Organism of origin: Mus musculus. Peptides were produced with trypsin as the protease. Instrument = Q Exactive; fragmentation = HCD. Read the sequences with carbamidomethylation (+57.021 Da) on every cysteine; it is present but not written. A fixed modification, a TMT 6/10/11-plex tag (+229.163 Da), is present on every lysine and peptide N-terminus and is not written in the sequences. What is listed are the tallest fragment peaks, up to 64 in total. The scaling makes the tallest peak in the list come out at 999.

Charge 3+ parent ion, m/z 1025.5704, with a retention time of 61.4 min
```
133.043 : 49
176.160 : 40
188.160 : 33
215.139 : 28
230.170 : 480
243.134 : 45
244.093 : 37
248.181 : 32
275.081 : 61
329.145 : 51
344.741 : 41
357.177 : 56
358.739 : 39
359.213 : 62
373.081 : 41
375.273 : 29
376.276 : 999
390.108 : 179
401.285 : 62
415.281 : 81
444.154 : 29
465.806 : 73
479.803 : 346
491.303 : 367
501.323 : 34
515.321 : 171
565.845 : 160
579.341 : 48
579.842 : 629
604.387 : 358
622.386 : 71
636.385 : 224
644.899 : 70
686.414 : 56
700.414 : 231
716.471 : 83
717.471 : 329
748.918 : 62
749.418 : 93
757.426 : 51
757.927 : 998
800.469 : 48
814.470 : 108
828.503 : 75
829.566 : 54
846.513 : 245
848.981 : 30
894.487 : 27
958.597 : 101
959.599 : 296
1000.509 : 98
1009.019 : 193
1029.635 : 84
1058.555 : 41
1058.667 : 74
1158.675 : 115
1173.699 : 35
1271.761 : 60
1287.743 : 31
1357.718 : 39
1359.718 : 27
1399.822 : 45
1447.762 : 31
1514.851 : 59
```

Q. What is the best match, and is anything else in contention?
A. EKIEAELQDICNDVLELLDK
Match probability: 0.99

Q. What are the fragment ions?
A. 133.043 (immonium C(cam)), 215.139 (int(IE-CO)), 230.170 (whole tag), 243.134 (int(IE)), 244.093 (int(QD)), 275.081 (int(CN)), 329.145 (int(NDV)), 357.177 (int(LQD)), 358.739 (b2++), 359.213 (b1), 376.276 (y1), 390.108 (int(CND)), 415.281 (b3++), 479.803 (b4++), 491.303 (y2), 515.321 (b5++), 579.842 (b6++), 604.387 (y3), 636.385 (b7++), 700.414 (b8++), 716.471 (b2), 717.471 (y4), 748.918 (b9-H2O++), 749.418 (b9-NH3++), 757.927 (b9++), 814.470 (b10++), 828.503 (y5-H2O), 846.513 (y5), 894.487 (b11++), 958.597 (b4), 959.599 (y6), 1000.509 (b13-NH3++), 1009.019 (b13++), 1029.635 (b5), 1058.555 (b14++), 1058.667 (y7), 1158.675 (b6), 1173.699 (y8), 1271.761 (b7), 1287.743 (y9), 1399.822 (b8), 1447.762 (y10), 1514.851 (b9)

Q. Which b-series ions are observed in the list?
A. b1, b2, b3, b4, b5, b6, b7, b8, b9, b10, b11, b13 and b14.

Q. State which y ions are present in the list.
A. y1, y2, y3, y4, y5, y6, y7, y8, y9 and y10.